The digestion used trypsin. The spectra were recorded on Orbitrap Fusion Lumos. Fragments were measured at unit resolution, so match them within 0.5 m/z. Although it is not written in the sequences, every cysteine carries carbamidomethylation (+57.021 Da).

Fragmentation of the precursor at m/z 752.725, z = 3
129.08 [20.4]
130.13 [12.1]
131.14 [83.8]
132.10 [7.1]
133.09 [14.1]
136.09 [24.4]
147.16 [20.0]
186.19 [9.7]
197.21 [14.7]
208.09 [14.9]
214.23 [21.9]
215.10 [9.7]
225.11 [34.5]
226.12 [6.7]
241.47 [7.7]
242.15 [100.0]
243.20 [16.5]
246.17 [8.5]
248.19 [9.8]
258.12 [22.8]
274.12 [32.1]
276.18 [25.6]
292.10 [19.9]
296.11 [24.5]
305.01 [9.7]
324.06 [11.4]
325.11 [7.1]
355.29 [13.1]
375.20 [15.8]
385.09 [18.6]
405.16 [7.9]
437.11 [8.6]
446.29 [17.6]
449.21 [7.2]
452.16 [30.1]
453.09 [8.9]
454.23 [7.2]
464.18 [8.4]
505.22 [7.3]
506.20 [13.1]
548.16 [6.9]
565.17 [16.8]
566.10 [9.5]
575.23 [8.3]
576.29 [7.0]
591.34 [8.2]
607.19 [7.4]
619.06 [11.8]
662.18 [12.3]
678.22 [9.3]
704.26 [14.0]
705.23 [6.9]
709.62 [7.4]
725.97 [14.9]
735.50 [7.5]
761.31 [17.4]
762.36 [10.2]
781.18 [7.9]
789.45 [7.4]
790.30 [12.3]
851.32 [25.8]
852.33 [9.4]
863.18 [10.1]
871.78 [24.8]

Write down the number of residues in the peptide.
Length: 19 residues.

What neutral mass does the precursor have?
From (m/z − 1.00728) × 3 we get 2255.153 Da.

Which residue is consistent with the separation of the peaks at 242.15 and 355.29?
A difference of 113.14 is observed; it matches leucine or isoleucine (L/I), residue mass 113.08.

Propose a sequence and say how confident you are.
LQLCYQLTTVGKFEEAVEK
Match confidence: 99%
Runners-up: none

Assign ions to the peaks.
- 129.08: y1-H2O
- 136.09: immonium Y
- 147.16: y1
- 214.23: a2
- 225.11: b2-NH3
- 242.15: b2
- 258.12: y2-H2O or b4 2+
- 276.18: y2
- 355.29: b3
- 375.20: y3
- 446.29: y4
- 575.23: y5
- 619.06: y11 2+
- 704.26: y6
- 705.23: y6 isotope
- 725.97: y13 2+
- 789.45: b6-NH3
- 851.32: y7
- 852.33: y7 isotope
- 871.78: y15 2+

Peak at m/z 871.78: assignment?
The identity of the m/z 871.78 peak is y15 2+: the last 15 residues (YQLTTVGKFEEAVEK), charge 2+.

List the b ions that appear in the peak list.
b2 and b3.

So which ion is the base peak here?
m/z 242.15, ion b2, the first 2 residues (LQ), charge 1+.